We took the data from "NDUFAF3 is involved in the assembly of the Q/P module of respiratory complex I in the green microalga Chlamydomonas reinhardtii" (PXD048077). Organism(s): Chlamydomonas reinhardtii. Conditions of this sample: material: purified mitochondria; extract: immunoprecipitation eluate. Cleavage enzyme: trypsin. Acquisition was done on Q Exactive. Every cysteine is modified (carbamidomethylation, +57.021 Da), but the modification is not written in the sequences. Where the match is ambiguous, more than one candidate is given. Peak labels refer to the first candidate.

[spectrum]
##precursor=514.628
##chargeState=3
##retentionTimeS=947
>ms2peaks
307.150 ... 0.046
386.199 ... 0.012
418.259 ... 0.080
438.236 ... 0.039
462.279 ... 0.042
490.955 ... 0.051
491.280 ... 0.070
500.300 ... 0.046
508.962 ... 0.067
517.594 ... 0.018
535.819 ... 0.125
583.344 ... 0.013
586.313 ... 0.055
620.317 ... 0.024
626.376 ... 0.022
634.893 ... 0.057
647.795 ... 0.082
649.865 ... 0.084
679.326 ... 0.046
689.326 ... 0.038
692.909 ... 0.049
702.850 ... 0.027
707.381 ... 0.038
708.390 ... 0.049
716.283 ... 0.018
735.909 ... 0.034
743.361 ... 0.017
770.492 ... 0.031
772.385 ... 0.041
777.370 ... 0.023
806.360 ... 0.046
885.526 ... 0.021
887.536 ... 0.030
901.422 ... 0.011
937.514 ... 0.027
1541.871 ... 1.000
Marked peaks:
- parent, 1541.871
- b12++, 649.865
- y11++, 634.893
- b8, 772.385
- y13++, 735.909
- y6, 770.492
- y11-NH3++, 626.376
- y7, 885.526
- b9, 901.422
Suggested sequence: ASDAKALDELRKPK
Chance of being right: 0.90
Chemical formula: C66H116N20O22
Calculated monoisotopic mass: 1540.8573 Da
Cleavages seen: 6 of 13
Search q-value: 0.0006